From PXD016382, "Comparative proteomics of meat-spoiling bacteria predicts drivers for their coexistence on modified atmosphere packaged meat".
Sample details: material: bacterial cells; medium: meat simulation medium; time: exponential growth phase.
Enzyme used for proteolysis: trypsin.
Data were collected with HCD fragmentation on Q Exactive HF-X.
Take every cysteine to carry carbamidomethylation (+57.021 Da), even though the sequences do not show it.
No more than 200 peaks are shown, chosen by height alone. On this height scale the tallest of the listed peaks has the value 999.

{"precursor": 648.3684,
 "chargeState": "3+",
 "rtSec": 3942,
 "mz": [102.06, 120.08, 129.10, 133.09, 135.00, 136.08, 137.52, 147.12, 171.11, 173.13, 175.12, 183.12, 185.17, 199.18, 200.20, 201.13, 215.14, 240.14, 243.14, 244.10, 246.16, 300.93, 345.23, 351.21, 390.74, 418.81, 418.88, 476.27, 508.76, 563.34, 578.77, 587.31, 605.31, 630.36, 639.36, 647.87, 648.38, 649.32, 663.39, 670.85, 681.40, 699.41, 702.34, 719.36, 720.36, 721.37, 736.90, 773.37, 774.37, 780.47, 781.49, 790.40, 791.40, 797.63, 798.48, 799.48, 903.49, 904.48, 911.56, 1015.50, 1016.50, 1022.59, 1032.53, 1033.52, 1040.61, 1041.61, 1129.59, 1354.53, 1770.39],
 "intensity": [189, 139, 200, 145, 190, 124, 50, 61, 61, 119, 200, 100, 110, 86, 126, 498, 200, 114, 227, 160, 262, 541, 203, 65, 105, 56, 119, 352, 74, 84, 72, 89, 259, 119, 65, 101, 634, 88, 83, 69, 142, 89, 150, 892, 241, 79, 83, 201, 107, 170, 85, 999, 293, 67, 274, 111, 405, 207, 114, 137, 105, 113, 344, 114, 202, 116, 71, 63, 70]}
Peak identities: 175.12 (y1 +R), 246.16 (y2 +A), 345.23 (y3 +V), 476.27 (y4 +M), 605.31 (y5 +E), 719.36 (y6 +N), 790.40 (y7 +A), 903.49 (y8 +L), 1032.53 (y9 +E), 699.41 (b6), 798.48 (b7 +V), 911.56 (b8 +L), 1040.61 (b9 +E), 587.31 (y5-H2O), 702.34 (y6-NH3), 773.37 (y7-NH3), 1015.50 (y9-NH3), 240.14 (b2-H2O), 681.40 (b6-H2O), 780.47 (b7-H2O), 390.74 (b7-H2O++), 1022.59 (b9-H2O), 102.06 (a1), 171.11 (internal VA), 173.13 (internal TV-CO), 183.12 (internal TV-H2O), 201.13 (internal TV), 215.14 (internal LT), 243.14 (internal LE), 244.10 (internal NE), 720.36 (y6 isotope), 721.37 (y6 2nd isotope), 791.40 (y7 isotope), 799.48 (b7 isotope), 1033.52 (y9 isotope), 1041.61 (b9 isotope)
Call: EKNLLTVLELANEMVAR
How sure: firm, 99%
Modified residues: none | Chemical formula: C84H147N23O27S | Mass error: +14.2 ppm | Bonds covered: 11 of 16 | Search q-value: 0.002